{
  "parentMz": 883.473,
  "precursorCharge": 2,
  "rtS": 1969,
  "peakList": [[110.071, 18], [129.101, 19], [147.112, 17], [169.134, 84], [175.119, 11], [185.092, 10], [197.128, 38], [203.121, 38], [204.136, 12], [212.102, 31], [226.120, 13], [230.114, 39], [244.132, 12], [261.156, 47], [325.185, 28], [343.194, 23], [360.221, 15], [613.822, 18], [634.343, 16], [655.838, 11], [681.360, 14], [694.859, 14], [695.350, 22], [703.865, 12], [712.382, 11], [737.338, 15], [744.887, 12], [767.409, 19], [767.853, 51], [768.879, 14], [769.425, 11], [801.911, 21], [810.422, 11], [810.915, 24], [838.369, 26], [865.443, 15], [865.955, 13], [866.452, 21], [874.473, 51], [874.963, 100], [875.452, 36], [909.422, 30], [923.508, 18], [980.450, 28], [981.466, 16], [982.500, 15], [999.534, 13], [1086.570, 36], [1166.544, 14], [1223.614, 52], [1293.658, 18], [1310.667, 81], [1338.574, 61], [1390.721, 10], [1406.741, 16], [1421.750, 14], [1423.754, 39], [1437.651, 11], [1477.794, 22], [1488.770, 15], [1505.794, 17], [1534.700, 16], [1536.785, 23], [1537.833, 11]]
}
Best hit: QTLLSHYRPFYVNK, probability 0.99
PTMs: none
Monoisotopic mass: 1764.9311 Da
Matched intensity: 56%
Cleavages seen: 10 of 13
Observed mass: 1764.931 Da
Order not shown by the fragments: Q1-T2, P9-Y11
Fragment matches:
mz,ion
874.963,precursor-17^2+
1310.667,y(10)
1223.614,y(9)
874.473,precursor-18^2+
261.156,y(2)
230.114,b(2)
1423.754,y(11)
1086.570,y(8)
212.102,b(2)-18
325.185,b(3)-18
343.194,b(3)
695.350,b(11)-17^2+
1477.794,a(12)
801.911,b(13)-17^2+
129.101,y(1)-18
767.409,y(6)
923.508,y(7)
110.071,immonium H
613.822,b(10)-17^2+
1293.658,y(10)-17
1505.794,b(12)
147.112,y(1)
1406.741,b(11)
982.500,b(8)-17
360.221,y(3)
1488.770,b(12)-17
694.859,b(11)-18^2+
999.534,b(8)
244.132,y(2)-17
703.865,b(11)^2+
744.887,b(12)-17^2+
712.382,y(11)^2+
810.422,b(13)^2+
655.838,y(10)^2+

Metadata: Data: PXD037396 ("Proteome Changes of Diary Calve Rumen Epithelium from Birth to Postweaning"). The sample was obtained from Bos taurus. Conditions of this sample: strain: Holstein; material: rumen epithelium. Peptides were produced with trypsin as the protease. Mass spectrometer Q Exactive HF, fragmentation HCD.